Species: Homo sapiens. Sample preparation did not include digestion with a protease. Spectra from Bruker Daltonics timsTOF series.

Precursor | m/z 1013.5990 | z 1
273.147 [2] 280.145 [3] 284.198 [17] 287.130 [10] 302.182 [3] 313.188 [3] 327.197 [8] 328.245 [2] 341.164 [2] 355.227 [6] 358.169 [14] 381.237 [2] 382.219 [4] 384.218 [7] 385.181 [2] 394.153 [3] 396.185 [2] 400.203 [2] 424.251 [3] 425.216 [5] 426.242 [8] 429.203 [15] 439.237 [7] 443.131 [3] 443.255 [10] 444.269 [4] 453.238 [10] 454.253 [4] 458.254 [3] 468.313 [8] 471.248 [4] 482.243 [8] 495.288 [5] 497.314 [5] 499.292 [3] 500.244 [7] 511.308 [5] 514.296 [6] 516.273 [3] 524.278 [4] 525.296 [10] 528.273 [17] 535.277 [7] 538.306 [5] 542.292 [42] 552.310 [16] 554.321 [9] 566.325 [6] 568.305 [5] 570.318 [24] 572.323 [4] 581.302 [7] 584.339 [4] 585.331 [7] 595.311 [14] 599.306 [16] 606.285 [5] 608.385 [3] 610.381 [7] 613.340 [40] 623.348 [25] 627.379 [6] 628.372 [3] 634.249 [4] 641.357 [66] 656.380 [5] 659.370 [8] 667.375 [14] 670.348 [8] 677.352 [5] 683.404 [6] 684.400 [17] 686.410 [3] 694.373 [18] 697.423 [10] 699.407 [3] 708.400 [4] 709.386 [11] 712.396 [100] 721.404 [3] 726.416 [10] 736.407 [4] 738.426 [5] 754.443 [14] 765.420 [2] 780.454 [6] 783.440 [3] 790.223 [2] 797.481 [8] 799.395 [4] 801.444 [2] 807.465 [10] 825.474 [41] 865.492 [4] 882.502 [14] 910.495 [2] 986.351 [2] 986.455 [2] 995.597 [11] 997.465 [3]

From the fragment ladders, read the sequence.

The precursor sits at m/z 1013.5990 with charge 1+, so the neutral mass is 1012.592 Da.

Series: y; read from: C-terminus; start: water plus a proton (19.018):
y? 444.269: +425.251 = a gap, left open
y? 572.323: +128.054 = Q
y? 659.370: +87.047 = S
y? 801.444: +142.074 = maybe A + A
What is left from the last y ion to MH+: 212.16 = a mass that would fit L/I + V

b series, read from the N-terminus, beginning at a proton (1.007):
b? 284.198: +283.191 = a gap, left open
b? 355.227: +71.029 = A
b? 570.318: +215.091 = a mass that would fit N + T, or Q + S
b? 641.357: +71.039 = A
b? 712.396: +71.039 = A
b? 825.474: +113.078 = L/I
b? 882.502: +57.028 = G
Delta (MH+ - H2O - last b): 113.09 = L/I

Across the two ladders, b 284.198 to the complement of y 801.444: 71.04 = A

Result: <gap 212.16>AASQAALGL, incomplete where a mass is shown. Each L may be isoleucine.

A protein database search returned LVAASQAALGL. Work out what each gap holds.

212.16: LV, 212.152 by calculation
Calculated mass 1012.592 Da; observed 1012.592 Da.

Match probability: 0.99
Fragment ions:
b(8) 712.396
b(7) 641.357
b(9) 825.474
b(7)-H2O 623.348
b(6) 570.318
b(8)-H2O 694.373
a(8) 684.400
b(3) 284.198
b(6)-H2O 552.310
int(AASQ) 358.169
b(10) 882.502
prec-H2O 995.597
int(ASQ) 287.130
b(9)-H2O 807.465
a(9) 797.481
y(7) 659.370
int(QAAL) 384.218
b(4) 355.227
y(6) 572.323
b(10)-NH3 865.492
y(5) 444.269
int(AALG) 313.188
b(5)-H2O 424.251
y(9)-H2O 783.440
y(9) 801.444